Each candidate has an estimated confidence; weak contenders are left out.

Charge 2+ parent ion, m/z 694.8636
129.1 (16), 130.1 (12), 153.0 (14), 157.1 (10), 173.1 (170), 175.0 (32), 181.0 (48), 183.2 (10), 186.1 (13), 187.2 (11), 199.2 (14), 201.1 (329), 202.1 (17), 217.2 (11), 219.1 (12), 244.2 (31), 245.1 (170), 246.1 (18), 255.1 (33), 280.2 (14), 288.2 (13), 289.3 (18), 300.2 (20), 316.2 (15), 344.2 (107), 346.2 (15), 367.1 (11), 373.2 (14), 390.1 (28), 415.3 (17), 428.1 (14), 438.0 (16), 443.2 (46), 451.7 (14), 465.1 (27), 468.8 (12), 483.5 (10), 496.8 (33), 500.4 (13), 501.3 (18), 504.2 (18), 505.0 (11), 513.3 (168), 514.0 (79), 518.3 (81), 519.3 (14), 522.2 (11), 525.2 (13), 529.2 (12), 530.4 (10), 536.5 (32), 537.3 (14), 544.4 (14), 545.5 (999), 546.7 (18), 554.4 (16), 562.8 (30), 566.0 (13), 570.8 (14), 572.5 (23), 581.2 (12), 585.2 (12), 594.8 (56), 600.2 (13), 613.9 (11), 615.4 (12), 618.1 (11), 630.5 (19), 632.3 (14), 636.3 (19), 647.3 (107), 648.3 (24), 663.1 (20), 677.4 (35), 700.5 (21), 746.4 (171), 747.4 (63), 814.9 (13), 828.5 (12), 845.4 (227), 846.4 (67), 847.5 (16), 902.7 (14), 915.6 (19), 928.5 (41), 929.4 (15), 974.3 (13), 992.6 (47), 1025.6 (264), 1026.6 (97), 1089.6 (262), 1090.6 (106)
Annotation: 545.5: y9++, 201.1: b2+, 1089.6: y9+, 845.4: y7+, 746.4: y6+, 173.1: a2+, 647.3: y5+, 1090.6: y9+ isotope, 518.3: y4+, 846.4: y7+ isotope, 747.4: y6+ isotope, 594.8: y10++, 992.6: y8+, 496.8: y8++, 175.0: y1+, 390.1: y3+, 648.3: y5+ isotope, 519.3: y4+ isotope
ID: SLVPM[Oxidation]VVEQTNR (99%)
Calculated monoisotopic mass: 1387.7130 Da
Share of listed intensity explained: 58%
Bonds covered: 9 of 11
Protein match: ATP-dependent Clp protease proteolytic subunit (clpP, B8I8F5)
Protein positions: 2-13
Species: Ruminiclostridium cellulolyticum

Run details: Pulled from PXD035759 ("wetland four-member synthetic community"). The sample: organism: Ruminiclostridium cellulolyticum + Desulfovibrio vulgaris + Methanospirillum hungatei + Methanosaeta concilii; strain: H10 + Hildenborough + JF-1 + GP6; material: cells (quad-culture cell pellet); medium: modified VM medium with 10 g/L cellulose. Proteolysis was carried out with trypsin. Instrument and fragmentation method: LTQ Orbitrap Elite, HCD. Expect fragment mass errors of up to 0.5 m/z.